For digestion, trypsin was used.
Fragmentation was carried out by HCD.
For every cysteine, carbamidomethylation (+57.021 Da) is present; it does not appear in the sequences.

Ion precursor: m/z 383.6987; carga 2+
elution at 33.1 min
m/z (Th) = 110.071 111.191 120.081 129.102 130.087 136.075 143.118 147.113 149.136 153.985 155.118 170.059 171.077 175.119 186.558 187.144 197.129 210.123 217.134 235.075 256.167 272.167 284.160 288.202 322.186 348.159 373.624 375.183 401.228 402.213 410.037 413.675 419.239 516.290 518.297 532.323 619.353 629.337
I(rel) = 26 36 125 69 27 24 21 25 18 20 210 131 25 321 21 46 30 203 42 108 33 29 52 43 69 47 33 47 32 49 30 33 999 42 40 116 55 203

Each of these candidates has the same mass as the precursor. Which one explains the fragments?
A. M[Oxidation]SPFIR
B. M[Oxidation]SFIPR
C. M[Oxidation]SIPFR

The answer is C. Matches among the b and y ions: 5 for A, 5 for B and 7 for C.

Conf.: 99%
Peak identities: 419.239 [y3] | 175.119 [y1] | 120.081 [immonium F] | 532.323 [y4] | 235.075 [b2] | 322.186 [y2] | 619.353 [y5] | 284.160 [b3-CH4SO] | 402.213 [y3-NH3] | 348.159 [b3] | 375.183 [precursor-NH3 2+] | 401.228 [y3-H2O] | 171.077 [b2-CH4SO]